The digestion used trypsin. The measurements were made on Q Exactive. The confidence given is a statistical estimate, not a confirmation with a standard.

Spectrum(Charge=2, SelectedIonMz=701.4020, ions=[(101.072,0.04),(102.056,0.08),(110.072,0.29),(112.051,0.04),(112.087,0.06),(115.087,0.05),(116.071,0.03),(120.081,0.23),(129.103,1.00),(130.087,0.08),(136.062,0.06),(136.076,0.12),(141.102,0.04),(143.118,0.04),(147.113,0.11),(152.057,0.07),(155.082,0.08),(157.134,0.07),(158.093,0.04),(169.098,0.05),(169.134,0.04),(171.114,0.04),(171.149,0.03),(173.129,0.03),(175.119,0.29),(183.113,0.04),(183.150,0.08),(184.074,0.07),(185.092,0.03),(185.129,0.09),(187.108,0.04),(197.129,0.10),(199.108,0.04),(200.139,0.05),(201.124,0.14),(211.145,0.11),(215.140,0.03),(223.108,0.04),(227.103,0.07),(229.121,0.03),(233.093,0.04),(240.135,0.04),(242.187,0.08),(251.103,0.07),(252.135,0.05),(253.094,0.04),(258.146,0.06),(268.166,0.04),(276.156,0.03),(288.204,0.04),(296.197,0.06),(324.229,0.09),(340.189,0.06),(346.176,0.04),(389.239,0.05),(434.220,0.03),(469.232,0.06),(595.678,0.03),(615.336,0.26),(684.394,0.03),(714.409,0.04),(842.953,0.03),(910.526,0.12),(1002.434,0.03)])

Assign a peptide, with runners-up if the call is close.
YSLKPVVPELEK - almost certain, 99%

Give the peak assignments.
102.056 → immonium E
129.103 → y1-18
130.087 → y1-17
136.076 → immonium Y
147.113 → y1
223.108 → a2
233.093 → b2-18
251.103 → b2
258.146 → y2-18
276.156 → y2
346.176 → b3-18
389.239 → y3
615.336 → y5
714.409 → y6
910.526 → y8

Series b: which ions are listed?
b2.